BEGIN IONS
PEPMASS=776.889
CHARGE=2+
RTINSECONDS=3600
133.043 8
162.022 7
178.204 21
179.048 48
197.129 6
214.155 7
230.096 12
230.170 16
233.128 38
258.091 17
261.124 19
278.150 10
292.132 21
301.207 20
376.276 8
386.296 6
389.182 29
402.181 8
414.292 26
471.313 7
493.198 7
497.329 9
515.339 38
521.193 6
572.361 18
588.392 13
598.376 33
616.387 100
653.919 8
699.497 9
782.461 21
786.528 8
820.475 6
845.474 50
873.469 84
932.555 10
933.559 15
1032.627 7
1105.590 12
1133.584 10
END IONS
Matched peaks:
179.048 y1
292.132 y2
301.207 b1
414.292 b2
515.339 b3
616.387 b4
873.469 b6
1133.584 b8
402.181 y3-H2O
497.329 b3-H2O
598.376 b4-H2O
386.296 a2
588.392 a4
845.474 a6
1105.590 a8
230.096 PC(+57.02)-CO internal
233.128 PY-CO internal
258.091 PC(+57.02) internal
261.124 PY internal
389.182 PYQ internal
133.043 Imm-C(cam)
230.170 cleaved tag
Call: (+229.16)-ALTTPC(+57.02)PYQLC(+57.02) (confident, 99%)
Backbone bonds with an ion: 8 of 10; Protein's organism: Mus musculus; Peptide ends: one end was not made by the enzyme; Residues whose order the peaks leave open: P5-C6, P7-Y8

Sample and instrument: The sample was prepared from Mus musculus. Protease used: trypsin. Instrument: Orbitrap Fusion Lumos, HCD.